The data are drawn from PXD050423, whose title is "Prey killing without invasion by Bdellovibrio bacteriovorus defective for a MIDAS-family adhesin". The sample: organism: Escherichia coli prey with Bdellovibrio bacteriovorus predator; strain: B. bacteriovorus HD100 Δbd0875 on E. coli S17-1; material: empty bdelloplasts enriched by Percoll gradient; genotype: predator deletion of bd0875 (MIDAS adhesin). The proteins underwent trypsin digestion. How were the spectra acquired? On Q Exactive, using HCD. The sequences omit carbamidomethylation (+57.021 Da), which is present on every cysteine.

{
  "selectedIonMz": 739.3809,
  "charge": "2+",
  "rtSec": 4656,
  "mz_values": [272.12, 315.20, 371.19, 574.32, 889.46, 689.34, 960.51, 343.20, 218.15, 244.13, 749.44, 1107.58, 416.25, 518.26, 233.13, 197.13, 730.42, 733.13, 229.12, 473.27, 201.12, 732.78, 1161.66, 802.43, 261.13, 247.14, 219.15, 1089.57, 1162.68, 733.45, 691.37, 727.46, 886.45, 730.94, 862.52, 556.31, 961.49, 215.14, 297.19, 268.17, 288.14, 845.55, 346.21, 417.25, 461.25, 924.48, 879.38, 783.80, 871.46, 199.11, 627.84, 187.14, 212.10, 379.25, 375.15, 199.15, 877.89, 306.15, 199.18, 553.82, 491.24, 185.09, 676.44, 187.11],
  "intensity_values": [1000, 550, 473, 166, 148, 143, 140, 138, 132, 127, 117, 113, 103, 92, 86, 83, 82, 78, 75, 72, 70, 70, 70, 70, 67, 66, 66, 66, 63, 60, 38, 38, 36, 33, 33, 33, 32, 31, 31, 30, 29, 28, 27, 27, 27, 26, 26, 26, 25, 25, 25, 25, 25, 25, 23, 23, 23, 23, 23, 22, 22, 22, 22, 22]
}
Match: (carb)-EVVFASIDTGTPAK, probability 90%
Mods: carbamylation on the N-terminus
Calculated monoisotopic mass: 1476.7460 Da
Matched intensity: 74%
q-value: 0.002
Measured neutral mass: 1476.747 Da
Order not fixed by the main ion series: E1-V2, A13-K14
Assignments: 199.11 -> int. TP | 199.15 -> int. VV | 201.12 -> y2-NH3 | 218.15 -> y2 | 219.15 -> int. VF-CO | 229.12 -> int. ID | 244.13 -> a2 | 247.14 -> int. VF | 272.12 -> b2 | 288.14 -> int. FAS-H2O | 297.19 -> y3-H2O | 306.15 -> int. FAS | 315.20 -> y3 | 343.20 -> a3 | 346.21 -> int. VVF | 371.19 -> b3 | 375.15 -> int. DTGT | 416.25 -> y4 | 417.25 -> int. VVFA | 473.27 -> y5 | 518.26 -> b4 | 556.31 -> y6-H2O | 574.32 -> y6 | 689.34 -> y7 | 802.43 -> y8 | 871.46 -> y9-H2O | 889.46 -> y9 | 960.51 -> y10 | 1089.57 -> y11-H2O | 1107.58 -> y11